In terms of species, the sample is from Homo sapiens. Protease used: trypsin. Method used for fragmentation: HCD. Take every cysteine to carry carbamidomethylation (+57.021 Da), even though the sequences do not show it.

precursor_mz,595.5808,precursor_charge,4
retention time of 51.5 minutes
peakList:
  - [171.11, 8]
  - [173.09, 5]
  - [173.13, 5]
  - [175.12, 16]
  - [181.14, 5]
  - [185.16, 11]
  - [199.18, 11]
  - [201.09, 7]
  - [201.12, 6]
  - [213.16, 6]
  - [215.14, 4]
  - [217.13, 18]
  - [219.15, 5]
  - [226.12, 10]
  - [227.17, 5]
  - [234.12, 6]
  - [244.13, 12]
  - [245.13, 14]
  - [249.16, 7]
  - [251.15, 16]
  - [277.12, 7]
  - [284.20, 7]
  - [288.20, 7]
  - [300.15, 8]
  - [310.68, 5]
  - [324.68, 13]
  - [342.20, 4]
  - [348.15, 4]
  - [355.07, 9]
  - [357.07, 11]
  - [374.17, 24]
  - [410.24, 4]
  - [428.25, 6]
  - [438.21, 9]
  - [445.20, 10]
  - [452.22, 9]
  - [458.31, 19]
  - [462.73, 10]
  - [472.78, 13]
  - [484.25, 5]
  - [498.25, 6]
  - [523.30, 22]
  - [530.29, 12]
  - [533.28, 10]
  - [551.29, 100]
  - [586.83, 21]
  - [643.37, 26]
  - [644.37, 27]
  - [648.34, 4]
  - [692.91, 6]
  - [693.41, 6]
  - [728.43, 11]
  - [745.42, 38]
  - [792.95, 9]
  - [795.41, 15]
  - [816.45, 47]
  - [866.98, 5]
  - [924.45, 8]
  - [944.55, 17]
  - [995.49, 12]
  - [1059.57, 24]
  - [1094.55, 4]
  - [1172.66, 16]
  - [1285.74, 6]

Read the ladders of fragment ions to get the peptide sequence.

With a charge of 4+, the precursor at m/z 595.5808 amounts to 2378.294 Da as a neutral molecule.

With water plus a proton (19.018) as the starting point, the y ladder from the C-terminus reads:
y1 175.12: +156.10 = R
y2 288.20: +113.08 = L/I
y4 458.31: +170.11 = perhaps A + V, or G + L/I (order unknown)
y? 644.37: +186.06 = perhaps W, or A + D, or E + G (order unknown)
y? 745.42: +101.05 = T
y? 816.45: +71.03 = A
y? 944.55: +128.10 = K
y? 1059.57: +115.02 = D
y? 1172.66: +113.09 = L/I
y? 1285.74: +113.08 = L/I
Taking the last y ion from MH+ leaves 1093.56 = a gap, not read here

b series read N-terminus first; origin at a proton (1.007):
b2 251.15: +250.14 = perhaps H + L/I (order unknown)
b? 452.22: +201.07 = perhaps N + S (order unknown)
b? 551.29: +99.07 = V
b? 648.34: +97.05 = P
b? 795.41: +147.07 = F
b? 924.45: +129.04 = E
b? 995.49: +71.04 = A
b? 1094.55: +99.06 = V

Partial sequence: [250.14 Da][201.07 Da]VPFEAVLLDKAT[186.06 Da][170.11 Da]LR. Leu and Ile weigh the same, so both are written L.

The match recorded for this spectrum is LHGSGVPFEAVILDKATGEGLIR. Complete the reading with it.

The gap of 250.14 is LH, calculated 250.143.
The gap of 201.07 is GSG, calculated 201.075.
The gap of 186.06 is GE, calculated 186.064.
The gap of 170.11 is GL, calculated 170.106.
The whole peptide comes to 2378.296 Da, against 2378.294 measured.

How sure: 0.99
What each peak is:
171.11 internal AV
173.09 internal AT
175.12 y1
185.16 internal VI-CO
199.18 internal IL-CO
201.09 internal EA
213.16 internal VI
217.13 internal PF-CO
227.17 internal IL
244.13 internal DK
245.13 internal PF
251.15 b2
277.12 internal FE
284.20 internal AVI
288.20 y2
300.15 internal EAV
324.68 b7 2+
342.20 internal ILD
348.15 internal FEA
374.17 internal PFE
428.25 internal LDKA
445.20 internal PFEA
452.22 b5
458.31 y4
462.73 b9 2+
472.78 y9 2+
498.25 b10 2+
523.30 a6
530.29 y10 2+
533.28 b6-H2O
551.29 b6
586.83 y11 2+
643.37 y12 2+
644.37 y6
648.34 b7
692.91 y13 2+
693.41 y13 2+ M+1
728.43 y14 2+
745.42 y7
792.95 y15 2+
795.41 b8
816.45 y8
924.45 b9
944.55 y9
995.49 b10
1059.57 y10
1094.55 b11
1172.66 y11
1285.74 y12